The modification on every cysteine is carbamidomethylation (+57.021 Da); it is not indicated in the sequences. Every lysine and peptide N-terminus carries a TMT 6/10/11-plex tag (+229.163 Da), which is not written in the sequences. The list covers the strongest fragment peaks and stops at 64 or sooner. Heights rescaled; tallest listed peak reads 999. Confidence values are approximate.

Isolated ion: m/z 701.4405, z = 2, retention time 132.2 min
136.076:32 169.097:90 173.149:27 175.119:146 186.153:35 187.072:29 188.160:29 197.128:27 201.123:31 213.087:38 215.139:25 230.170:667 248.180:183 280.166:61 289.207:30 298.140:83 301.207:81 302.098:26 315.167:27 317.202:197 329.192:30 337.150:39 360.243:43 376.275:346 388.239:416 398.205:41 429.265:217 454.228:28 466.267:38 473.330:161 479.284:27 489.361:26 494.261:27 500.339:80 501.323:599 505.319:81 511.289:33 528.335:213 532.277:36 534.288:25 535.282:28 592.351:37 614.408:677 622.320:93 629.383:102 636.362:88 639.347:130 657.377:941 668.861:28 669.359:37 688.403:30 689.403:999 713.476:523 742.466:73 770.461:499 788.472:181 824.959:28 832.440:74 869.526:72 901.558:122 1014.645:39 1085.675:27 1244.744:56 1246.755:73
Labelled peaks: y1 376.275, y2 505.319, y3 592.351, y4 689.403, y5 788.472, y6 901.558, y7 1014.645, y8 1085.675, b1 317.202, b2 388.239, b3 501.323, b4 614.408, b5 713.476, y5-H2O 770.461, a1 289.207, a2 360.243, a3 473.330, internal VP 197.128, intact tag 230.170
Leading candidate: SAILVPSEK
Estimated probability: 99%
PTMs: only the fixed ones
Elemental formula: C58[13C]8H114N12[15N]2O18
Intensity explained: 61%
Cleavages seen: 8 of 8
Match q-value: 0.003
Protein match: Microtubule-associated protein 2 (MAP2, P11137)
Residues: 1634-1642
Organism: Homo sapiens
Measured neutral mass: 1400.866 Da
Order not shown by the fragments: none

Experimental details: Derived from Homo sapiens. Recorded for this sample: material: lung tissue; clinical group: never-smoker lung adenocarcinoma without EGFR or ALK alteration; extract: tryptic peptides, high-pH reversed-phase fraction, global proteome; fraction: 11. The protease here was trypsin. The instrument in this experiment was Q Exactive; ions were fragmented by HCD.